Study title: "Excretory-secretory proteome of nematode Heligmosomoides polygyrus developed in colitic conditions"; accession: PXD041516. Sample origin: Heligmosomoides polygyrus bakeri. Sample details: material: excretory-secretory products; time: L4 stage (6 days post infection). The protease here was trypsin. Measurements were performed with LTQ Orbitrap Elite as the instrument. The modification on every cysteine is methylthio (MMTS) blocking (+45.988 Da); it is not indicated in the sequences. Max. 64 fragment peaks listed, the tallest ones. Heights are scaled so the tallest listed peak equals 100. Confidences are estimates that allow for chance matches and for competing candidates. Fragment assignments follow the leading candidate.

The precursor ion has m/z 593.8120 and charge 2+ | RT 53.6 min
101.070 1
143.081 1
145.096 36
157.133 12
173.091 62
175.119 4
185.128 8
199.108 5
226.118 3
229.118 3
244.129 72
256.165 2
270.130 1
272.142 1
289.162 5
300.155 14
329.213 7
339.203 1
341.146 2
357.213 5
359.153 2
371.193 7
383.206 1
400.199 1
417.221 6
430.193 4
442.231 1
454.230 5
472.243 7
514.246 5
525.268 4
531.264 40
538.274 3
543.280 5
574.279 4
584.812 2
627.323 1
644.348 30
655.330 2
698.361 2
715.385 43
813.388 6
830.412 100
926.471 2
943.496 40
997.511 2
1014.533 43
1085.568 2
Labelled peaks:
* 175.119 = y1+ +R
* 289.162 = y2+ +N
* 417.221 = y3+ +Q
* 531.264 = y4+ +N
* 644.348 = y5+ +I
* 715.385 = y6+ +A
* 830.412 = y7+ +D
* 943.496 = y8+ +L
* 1014.533 = y9+ +A
* 1085.568 = y10+ +A
* 173.091 = b2+ +TA
* 244.129 = b3+ +A
* 357.213 = b4+ +L
* 472.243 = b5+ +D
* 543.280 = b6+ +A
* 627.323 = y5-NH3+
* 698.361 = y6-NH3+
* 813.388 = y7-NH3+
* 926.471 = y8-NH3+
* 997.511 = y9-NH3+
* 226.118 = b3-H2O+
* 339.203 = b4-H2O+
* 454.230 = b5-H2O+
* 525.268 = b6-H2O+
* 145.096 = a2+
* 584.812 = parent-H2O++
* 143.081 = internal AA
* 157.133 = internal AL-CO
* 185.128 = internal AL
* 229.118 = internal LD
* 256.165 = internal AAL
* 300.155 = internal ALD
* 371.193 = internal AALD
* 101.070 = Imm-Q
Sequences that fit:
* TAALDAINQNR (prob. 0.99)
Modified residues: none; Chemical formula: C48H83N17O18; Error: -0.6 ppm; Matched intensity: 93%; Protein: Venom allergen/ancylostoma secreted protein-like 1 isoform 4 (G4XWW6); Protein positions: 33-43; Stretches of unproven order: none